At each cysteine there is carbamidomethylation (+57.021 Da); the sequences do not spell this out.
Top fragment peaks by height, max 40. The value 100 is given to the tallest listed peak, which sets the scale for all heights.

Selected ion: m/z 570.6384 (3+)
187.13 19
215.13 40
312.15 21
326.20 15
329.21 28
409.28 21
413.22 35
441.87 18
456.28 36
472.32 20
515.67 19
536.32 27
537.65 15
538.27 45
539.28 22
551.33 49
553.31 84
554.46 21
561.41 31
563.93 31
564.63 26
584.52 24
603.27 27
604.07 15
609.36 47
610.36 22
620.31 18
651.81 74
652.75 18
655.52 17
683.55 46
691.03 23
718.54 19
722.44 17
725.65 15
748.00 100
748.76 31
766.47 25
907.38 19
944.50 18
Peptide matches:
1. VKDM[+15.9949]VTGAVALAEYAR - 90%
Modifications: oxidation on M4
Molecular formula: C74H124N20O24S
Share of listed intensity explained: 32%
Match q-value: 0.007
Marked peaks: 326.20 = b3-NH3, 409.28 = y3, 472.32 = b4-H2O, 538.27 = y4, 539.28 = y4 M+1, 551.33 = b11++, 561.41 = y11++, 564.63 = precursor-H2O+++, 609.36 = y5, 610.36 = y5 M+1, 651.81 = b13++, 722.44 = y6

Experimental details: Sampled organism(s): Cutibacterium granulosum DSM 20700. Digestion was done with trypsin. Instrument and fragmentation method: Orbitrap Fusion Lumos, CID. Fragment m/z values are accurate only to about 0.5.